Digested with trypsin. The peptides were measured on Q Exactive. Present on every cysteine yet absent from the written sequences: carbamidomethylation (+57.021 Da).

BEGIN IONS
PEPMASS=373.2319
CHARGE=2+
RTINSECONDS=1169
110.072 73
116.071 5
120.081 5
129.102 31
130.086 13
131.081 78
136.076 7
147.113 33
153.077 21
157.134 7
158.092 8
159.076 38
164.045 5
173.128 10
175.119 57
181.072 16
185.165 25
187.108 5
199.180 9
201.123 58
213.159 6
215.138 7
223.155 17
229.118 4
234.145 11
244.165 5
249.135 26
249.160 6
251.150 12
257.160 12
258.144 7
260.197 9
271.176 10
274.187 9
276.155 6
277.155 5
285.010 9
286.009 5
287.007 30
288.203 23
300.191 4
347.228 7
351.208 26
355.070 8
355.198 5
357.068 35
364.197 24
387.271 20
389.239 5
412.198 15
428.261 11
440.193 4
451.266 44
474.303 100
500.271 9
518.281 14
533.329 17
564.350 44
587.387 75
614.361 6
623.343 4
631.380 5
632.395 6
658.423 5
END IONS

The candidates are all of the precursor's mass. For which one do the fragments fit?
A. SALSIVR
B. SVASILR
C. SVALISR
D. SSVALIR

Result: A, SALSIVR. b and y ions with a match: 7 for A, 5 for B, 4 for C and 3 for D.

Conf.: very strong
Marked peaks:
y4 474.30
a2 131.08
y5 587.39
y1 175.12
b2 159.08
y3 387.27
y2-NH3 257.16
y2 274.19
y1-NH3 158.09
y6 658.42
a3 244.17
int. SIV 300.19